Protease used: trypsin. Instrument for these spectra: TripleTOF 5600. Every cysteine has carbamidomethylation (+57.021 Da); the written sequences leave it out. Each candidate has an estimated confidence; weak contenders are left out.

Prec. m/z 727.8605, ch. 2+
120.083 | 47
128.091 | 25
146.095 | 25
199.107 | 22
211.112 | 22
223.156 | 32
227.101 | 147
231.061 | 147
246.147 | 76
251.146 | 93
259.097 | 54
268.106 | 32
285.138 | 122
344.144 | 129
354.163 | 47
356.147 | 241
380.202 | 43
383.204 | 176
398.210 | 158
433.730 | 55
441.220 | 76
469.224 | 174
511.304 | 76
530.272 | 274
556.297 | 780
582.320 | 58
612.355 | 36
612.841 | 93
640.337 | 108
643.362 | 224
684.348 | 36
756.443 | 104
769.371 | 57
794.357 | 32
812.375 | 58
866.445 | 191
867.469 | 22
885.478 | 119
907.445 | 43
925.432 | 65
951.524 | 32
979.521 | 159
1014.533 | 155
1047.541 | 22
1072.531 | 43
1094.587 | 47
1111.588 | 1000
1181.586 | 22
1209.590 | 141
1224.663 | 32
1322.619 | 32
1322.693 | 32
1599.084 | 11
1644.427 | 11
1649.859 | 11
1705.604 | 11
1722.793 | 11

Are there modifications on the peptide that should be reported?
No, none.

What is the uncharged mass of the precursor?
The calculation (m/z − 1.00728) × 2 returns 1453.706 Da.

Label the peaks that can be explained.
120.083 imm. F | 231.061 b2 | 246.147 y2 | 259.097 EE internal | 285.138 FH internal | 344.144 b3 | 356.147 PEE internal | 383.204 y3 | 511.304 LIFH internal | 530.272 y4 | 556.297 y9^2 | 582.320 PEELI internal | 612.841 y10^2 | 643.362 y5 | 756.443 y6 | 794.357 b7-18 | 812.375 b7 | 867.469 y7-18 | 885.478 y7 | 907.445 b8-18 | 1014.533 y8 | 1072.531 b9 | 1111.588 y9 | 1181.586 a10 | 1209.590 b10 | 1224.663 y10 | 1322.693 b11

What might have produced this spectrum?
{"DDLPEELIFHIN": "99%"}

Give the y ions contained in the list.
y2, y3, y4, y5, y6, y7, y8, y9 and y10.

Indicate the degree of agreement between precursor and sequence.
We calculate m/z 727.8617, so the error is -1.7 ppm.